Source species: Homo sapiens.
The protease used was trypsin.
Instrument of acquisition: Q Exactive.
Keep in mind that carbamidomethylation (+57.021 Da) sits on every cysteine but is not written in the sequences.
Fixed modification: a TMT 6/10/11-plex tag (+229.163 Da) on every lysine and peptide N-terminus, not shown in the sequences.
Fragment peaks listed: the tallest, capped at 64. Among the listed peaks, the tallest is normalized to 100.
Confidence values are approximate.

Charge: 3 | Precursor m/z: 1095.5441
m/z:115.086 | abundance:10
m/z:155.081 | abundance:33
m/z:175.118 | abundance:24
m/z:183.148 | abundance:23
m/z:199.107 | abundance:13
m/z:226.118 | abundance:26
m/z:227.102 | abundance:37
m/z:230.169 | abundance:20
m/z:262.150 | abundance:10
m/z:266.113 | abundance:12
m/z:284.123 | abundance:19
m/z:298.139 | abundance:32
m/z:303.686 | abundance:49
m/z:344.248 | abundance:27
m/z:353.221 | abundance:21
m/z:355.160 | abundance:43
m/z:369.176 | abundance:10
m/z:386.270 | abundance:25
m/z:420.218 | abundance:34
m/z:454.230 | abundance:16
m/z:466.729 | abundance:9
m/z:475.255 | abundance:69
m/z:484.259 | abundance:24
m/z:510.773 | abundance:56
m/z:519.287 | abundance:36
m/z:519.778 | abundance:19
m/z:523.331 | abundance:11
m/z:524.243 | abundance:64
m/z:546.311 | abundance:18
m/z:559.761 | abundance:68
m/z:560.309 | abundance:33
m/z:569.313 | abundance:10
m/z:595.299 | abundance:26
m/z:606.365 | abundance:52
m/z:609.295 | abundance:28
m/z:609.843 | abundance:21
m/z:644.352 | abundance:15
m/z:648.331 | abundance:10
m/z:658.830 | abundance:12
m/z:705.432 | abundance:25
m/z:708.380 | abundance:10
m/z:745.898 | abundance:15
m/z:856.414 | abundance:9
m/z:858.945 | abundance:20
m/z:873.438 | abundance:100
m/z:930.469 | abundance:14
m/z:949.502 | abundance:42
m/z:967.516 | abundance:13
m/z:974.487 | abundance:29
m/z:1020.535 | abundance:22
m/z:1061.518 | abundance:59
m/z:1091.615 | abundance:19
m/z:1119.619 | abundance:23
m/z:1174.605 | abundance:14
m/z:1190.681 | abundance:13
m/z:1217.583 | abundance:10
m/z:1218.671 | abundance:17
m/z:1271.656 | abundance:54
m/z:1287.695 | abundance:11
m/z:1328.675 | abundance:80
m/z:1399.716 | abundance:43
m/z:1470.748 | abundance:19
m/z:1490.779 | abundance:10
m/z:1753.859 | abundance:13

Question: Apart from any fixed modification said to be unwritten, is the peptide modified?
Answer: Yes, it has phosphorylation on T3.

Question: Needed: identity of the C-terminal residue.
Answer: The residue is arginine (R).

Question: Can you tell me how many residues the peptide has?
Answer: It contains 29 residues.

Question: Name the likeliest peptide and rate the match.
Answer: RHT(ph)VEDAVVSQGPEAAGPLSTPQEVSASR
Est. probability: 0.99
Close rivals: none

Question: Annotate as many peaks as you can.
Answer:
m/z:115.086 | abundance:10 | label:?
m/z:155.081 | abundance:33 | label:int(GP)
m/z:175.118 | abundance:24 | label:y1
m/z:183.148 | abundance:23 | label:?
m/z:199.107 | abundance:13 | label:int(TP)
m/z:226.118 | abundance:26 | label:int(PQ)
m/z:227.102 | abundance:37 | label:int(PE)
m/z:230.169 | abundance:20 | label:intact tag
m/z:262.150 | abundance:10 | label:y2
m/z:266.113 | abundance:12 | label:int(GPE-H2O)
m/z:284.123 | abundance:19 | label:int(GPE)
m/z:298.139 | abundance:32 | label:int(PEA)
m/z:303.686 | abundance:49 | label:b3-H3PO4^2+
m/z:344.248 | abundance:27 | label:?
m/z:353.221 | abundance:21 | label:b4-H3PO4^2+
m/z:355.160 | abundance:43 | label:int(PQE)
m/z:369.176 | abundance:10 | label:int(PEAA)
m/z:386.270 | abundance:25 | label:b1
m/z:420.218 | abundance:34 | label:y4
m/z:454.230 | abundance:16 | label:int(PQEV)
m/z:466.729 | abundance:9 | label:b5^2+
m/z:475.255 | abundance:69 | label:b6-H3PO4^2+
m/z:484.259 | abundance:24 | label:?
m/z:510.773 | abundance:56 | label:b7-H3PO4^2+
m/z:519.287 | abundance:36 | label:y5
m/z:519.778 | abundance:19 | label:?
m/z:523.331 | abundance:11 | label:b2
m/z:524.243 | abundance:64 | label:b6^2+
m/z:546.311 | abundance:18 | label:?
m/z:559.761 | abundance:68 | label:b7^2+
m/z:560.309 | abundance:33 | label:b8-H3PO4^2+
m/z:569.313 | abundance:10 | label:?
m/z:595.299 | abundance:26 | label:?
m/z:606.365 | abundance:52 | label:b3-H3PO4
m/z:609.295 | abundance:28 | label:b8^2+
m/z:609.843 | abundance:21 | label:b9-H3PO4^2+
m/z:644.352 | abundance:15 | label:?
m/z:648.331 | abundance:10 | label:y6
m/z:658.830 | abundance:12 | label:b9^2+
m/z:705.432 | abundance:25 | label:b4-H3PO4
m/z:708.380 | abundance:10 | label:?
m/z:745.898 | abundance:15 | label:b12-H3PO4^2+
m/z:856.414 | abundance:9 | label:y8-NH3
m/z:858.945 | abundance:20 | label:b14-H3PO4^2+
m/z:873.438 | abundance:100 | label:y8
m/z:930.469 | abundance:14 | label:?
m/z:949.502 | abundance:42 | label:b6-H3PO4
m/z:967.516 | abundance:13 | label:?
m/z:974.487 | abundance:29 | label:y9
m/z:1020.535 | abundance:22 | label:b7-H3PO4
m/z:1061.518 | abundance:59 | label:y10
m/z:1091.615 | abundance:19 | label:?
m/z:1119.619 | abundance:23 | label:?
m/z:1174.605 | abundance:14 | label:y11
m/z:1190.681 | abundance:13 | label:?
m/z:1217.583 | abundance:10 | label:b8
m/z:1218.671 | abundance:17 | label:b9-H3PO4
m/z:1271.656 | abundance:54 | label:y12
m/z:1287.695 | abundance:11 | label:?
m/z:1328.675 | abundance:80 | label:y13
m/z:1399.716 | abundance:43 | label:y14
m/z:1470.748 | abundance:19 | label:y15
m/z:1490.779 | abundance:10 | label:b12-H3PO4
m/z:1753.859 | abundance:13 | label:y18